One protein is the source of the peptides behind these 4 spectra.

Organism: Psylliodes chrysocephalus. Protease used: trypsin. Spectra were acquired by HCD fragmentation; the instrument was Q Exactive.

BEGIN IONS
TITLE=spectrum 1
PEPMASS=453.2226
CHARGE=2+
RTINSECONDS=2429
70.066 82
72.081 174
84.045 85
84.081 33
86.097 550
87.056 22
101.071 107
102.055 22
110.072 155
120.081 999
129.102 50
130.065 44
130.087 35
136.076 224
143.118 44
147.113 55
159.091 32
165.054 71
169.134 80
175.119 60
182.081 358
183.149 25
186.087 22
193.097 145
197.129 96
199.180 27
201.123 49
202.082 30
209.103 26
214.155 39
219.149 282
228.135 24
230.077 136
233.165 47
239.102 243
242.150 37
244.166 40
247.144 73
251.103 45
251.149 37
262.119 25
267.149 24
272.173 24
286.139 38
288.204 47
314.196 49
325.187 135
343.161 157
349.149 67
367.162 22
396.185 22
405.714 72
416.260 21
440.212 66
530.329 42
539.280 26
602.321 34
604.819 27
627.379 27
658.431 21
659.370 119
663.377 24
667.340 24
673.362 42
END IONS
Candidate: NDLPVQGY (near certain, 99%)
Assigned peaks: 86.097 imm L/I; 182.081 y1; 239.102 y2; 136.076 imm Y; 72.081 imm V; 343.161 b3; 230.077 b2; 325.187 int PVQ; 101.071 imm Q; 84.045 imm Q-NH3; 70.066 imm P; 349.149 y3-H2O; 440.212 b4; 202.082 a2; 539.280 b5; 667.340 b6; 87.056 a1; 367.162 y3

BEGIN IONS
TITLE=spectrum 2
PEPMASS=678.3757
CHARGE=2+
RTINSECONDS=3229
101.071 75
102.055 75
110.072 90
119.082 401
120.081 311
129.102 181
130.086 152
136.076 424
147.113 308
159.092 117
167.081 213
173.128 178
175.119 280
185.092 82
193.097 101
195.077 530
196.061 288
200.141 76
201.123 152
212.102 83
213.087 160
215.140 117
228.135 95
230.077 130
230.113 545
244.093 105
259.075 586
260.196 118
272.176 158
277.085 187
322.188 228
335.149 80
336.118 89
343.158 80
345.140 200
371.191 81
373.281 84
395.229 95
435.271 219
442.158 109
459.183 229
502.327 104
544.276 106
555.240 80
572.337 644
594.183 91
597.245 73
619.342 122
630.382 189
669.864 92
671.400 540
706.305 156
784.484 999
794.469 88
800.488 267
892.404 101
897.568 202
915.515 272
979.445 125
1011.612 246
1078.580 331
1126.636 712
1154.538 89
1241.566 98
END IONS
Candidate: TQDNILVHIFR (near certain, 99%)
Assigned peaks: 784.484 y6; 1126.636 y9; 230.113 b2; 671.400 y5; 120.081 imm F; 175.119 y1; 1011.612 y8; 459.183 b4; 322.188 y2; 435.271 y3; 897.568 y7; 345.140 b3; 213.087 b2-NH3; 230.077 int DN; 619.342 y10-NH3(2+); 442.158 b4-NH3; 244.093 int QD; 228.135 int NI; 669.864 p-NH3(2+); 110.072 imm H; 212.102 b2-H2O; 343.158 int DNI; 555.240 b5-NH3; 200.141 int NI-CO; 101.071 imm Q

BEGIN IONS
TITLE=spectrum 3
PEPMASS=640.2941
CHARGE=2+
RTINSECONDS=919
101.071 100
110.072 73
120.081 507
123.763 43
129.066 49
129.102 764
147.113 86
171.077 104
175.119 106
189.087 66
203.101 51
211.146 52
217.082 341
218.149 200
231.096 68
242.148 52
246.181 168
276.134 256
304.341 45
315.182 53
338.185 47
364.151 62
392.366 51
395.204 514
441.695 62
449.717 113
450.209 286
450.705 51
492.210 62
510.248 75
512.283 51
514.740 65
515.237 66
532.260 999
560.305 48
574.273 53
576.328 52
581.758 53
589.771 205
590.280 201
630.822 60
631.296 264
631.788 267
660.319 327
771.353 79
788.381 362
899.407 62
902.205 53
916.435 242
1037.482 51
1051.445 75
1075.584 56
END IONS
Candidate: TDFQQQHGYR (near certain, 99%)
Assigned peaks: 532.260 y4; 395.204 y3; 120.081 imm F; 788.381 y6; 217.082 b2; 660.319 y5; 450.209 y7-NH3(2+); 631.788 p-NH3(2+); 631.296 p-H2O(2+); 276.134 int FQ; 916.435 y7; 589.771 y9(2+); 175.119 y1; 101.071 imm Q; 771.353 y6-NH3; 110.072 imm H; 189.087 a2; 515.237 y4-NH3; 364.151 b3; 492.210 b4; 899.407 y7-NH3; 338.185 y2

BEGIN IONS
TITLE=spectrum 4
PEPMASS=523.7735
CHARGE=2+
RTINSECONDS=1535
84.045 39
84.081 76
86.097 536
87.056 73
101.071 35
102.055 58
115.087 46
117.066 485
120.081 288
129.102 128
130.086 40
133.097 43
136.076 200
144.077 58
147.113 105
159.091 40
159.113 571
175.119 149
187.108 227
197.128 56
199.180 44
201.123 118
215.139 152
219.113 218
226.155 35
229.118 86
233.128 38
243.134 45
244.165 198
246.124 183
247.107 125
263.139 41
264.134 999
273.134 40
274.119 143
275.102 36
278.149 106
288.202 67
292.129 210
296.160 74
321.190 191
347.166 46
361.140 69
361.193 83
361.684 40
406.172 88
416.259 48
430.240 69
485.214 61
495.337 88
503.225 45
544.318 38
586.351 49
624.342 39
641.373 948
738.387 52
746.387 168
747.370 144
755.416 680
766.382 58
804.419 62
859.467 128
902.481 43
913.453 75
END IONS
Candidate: (+57.02)-SFNPQQLR (very likely, 85%); something else (long shot, 15%)
Assigned peaks: 264.134 a2; 641.373 y5; 755.416 y6; 86.097 imm L/I; 117.066 a1; 120.081 imm F; 292.129 b2; 321.190 y5(2+); 175.119 y1; 274.119 b2-H2O; 406.172 b3; 87.056 imm N; 288.202 y2; 485.214 b4-H2O; 738.387 y6-NH3; 416.259 y3; 503.225 b4; 902.481 y7; 84.045 imm Q-NH3; 624.342 y5-NH3; 544.318 y4; 101.071 imm Q

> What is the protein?
Uncharacterized protein (PSYICH_LOCUS2143, A0A9P0CI49).

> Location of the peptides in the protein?
TQDNILVHIFR (98-108), NDLPVQGY (206-213), SFNPQQLR (301-308), TDFQQQHGYR (357-366).

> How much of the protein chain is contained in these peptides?
Residue count: 37 covered of 372 total (10%).